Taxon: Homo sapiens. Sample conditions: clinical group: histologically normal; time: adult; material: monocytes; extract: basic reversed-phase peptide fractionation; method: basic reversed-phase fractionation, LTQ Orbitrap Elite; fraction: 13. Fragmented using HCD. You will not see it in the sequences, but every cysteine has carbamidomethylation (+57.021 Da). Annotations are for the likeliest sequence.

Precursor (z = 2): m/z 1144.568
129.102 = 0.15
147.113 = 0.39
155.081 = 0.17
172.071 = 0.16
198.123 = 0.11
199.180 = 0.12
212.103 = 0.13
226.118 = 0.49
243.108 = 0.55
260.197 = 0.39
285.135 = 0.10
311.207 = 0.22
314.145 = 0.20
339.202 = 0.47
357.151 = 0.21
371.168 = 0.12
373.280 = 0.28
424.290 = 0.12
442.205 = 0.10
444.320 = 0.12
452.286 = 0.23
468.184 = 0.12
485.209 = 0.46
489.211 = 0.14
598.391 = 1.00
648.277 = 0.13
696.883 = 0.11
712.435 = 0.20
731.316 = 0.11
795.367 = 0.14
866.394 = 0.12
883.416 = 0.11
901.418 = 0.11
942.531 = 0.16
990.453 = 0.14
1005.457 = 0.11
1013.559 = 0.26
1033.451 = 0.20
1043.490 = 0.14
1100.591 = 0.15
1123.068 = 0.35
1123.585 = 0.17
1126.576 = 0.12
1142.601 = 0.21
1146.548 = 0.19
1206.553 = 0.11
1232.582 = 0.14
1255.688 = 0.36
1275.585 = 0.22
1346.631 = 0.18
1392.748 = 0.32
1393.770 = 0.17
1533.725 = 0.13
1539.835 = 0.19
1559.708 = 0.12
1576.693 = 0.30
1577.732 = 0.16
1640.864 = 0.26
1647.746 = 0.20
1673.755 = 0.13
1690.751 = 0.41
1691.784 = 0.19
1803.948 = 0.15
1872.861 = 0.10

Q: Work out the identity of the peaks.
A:
m/z 147.113: y1 +K
m/z 260.197: y2 +I
m/z 373.280: y3 +L
m/z 444.320: y4 +A
m/z 598.391: y6 +PG
m/z 712.435: y7 +N
m/z 942.531: y9 +TE
m/z 1013.559: y10 +A
m/z 1142.601: y11 +E
m/z 1255.688: y12 +L
m/z 1392.748: y13 +H
m/z 696.883: y13²⁺
m/z 1539.835: y14 +F
m/z 1640.864: y15 +T
m/z 1803.948: y16 +Y
m/z 172.071: b2 +[+43.0058]-AG
m/z 243.108: b3 +A
m/z 357.151: b4 +N
m/z 485.209: b5 +Q
m/z 648.277: b6 +Y
m/z 1033.451: b9 +TFH
m/z 1146.548: b10 +L
m/z 1275.585: b11 +E
m/z 1346.631: b12 +A
m/z 1576.693: b14 +TE
m/z 1690.751: b15 +N
m/z 129.102: y1-H2O
m/z 468.184: b5-NH3
m/z 731.316: b7-H2O
m/z 1005.457: a9
m/z 155.081: int(PG)
m/z 212.103: int(NP)
m/z 226.118: int(PGA)
m/z 285.135: int(FH)
m/z 314.145: int(ANQ)
m/z 339.202: int(PGAL)
m/z 371.168: int(GANQ)
m/z 452.286: int(PGALI)

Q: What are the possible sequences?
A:
1) [+43.0058]-AGANQYTFHLEATENPGALIK: 99%

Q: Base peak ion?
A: m/z 598.391, ion y6, the last 6 residues (PGALIK), charge 1+.